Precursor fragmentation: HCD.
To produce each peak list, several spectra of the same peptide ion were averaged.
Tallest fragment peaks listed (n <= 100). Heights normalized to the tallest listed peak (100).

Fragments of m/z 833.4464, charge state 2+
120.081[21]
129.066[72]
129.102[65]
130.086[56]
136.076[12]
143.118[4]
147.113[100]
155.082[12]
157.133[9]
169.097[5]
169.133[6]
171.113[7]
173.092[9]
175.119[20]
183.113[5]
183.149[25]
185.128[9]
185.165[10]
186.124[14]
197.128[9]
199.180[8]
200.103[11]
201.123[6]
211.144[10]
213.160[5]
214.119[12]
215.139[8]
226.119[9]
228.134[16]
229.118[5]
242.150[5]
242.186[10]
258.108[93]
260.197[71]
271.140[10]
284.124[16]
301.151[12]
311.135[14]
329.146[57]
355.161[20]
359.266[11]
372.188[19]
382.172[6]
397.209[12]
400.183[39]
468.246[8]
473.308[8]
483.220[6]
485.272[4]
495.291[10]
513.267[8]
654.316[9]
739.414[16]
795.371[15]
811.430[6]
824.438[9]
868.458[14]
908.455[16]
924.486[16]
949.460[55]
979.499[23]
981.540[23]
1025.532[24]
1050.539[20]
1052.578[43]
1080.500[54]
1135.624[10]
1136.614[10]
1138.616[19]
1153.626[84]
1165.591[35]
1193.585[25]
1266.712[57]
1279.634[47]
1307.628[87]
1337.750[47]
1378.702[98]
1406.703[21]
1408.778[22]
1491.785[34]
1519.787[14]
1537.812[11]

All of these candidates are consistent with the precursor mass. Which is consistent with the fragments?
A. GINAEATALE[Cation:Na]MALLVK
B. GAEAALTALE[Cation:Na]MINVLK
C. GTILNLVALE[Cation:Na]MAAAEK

Answer: B, GAEAALTALE[Cation:Na]MINVLK. Matched b and y fragment ions: 5 for A, 22 for B and 2 for C.

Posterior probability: 0.99
What each peak is:
* 147.113 = y1
* 1378.702 = a14
* 258.108 = b3
* 1307.628 = b13
* 1153.626 = y10
* 129.066 = b2
* 260.197 = y2
* 129.102 = y1-H2O
* 329.146 = b4
* 1266.712 = y11
* 130.086 = y1-NH3
* 949.460 = b10
* 1080.500 = b11
* 1279.634 = a13
* 1337.750 = y12
* 1052.578 = y9
* 400.183 = b5
* 1165.591 = a12
* 1491.785 = a15
* 1193.585 = b12
* 981.540 = y8
* 1408.778 = y13
* 1406.703 = b14
* 372.188 = a5
* 228.134 = int. IN
* 1519.787 = b15
* 311.135 = b4-H2O
* 186.124 = int. NV-CO
* 868.458 = y7
* 214.119 = int. NV
* 155.082 = int. TA-H2O
* 301.151 = a4
* 359.266 = y3
* 242.186 = y2-H2O
* 1136.614 = y10-H2O 13C
* 1135.624 = y10-H2O
* 185.165 = int. VL-CO
* 173.092 = int. TA
* 197.128 = int. LT-H2O
* 824.438 = prec-H2O(2+)
* 157.133 = int. AL-CO
* 185.128 = int. AL
* 215.139 = int. LT
* 473.308 = y4
* 513.267 = b6
* 382.172 = b5-H2O
* 213.160 = int. VL
* 485.272 = a6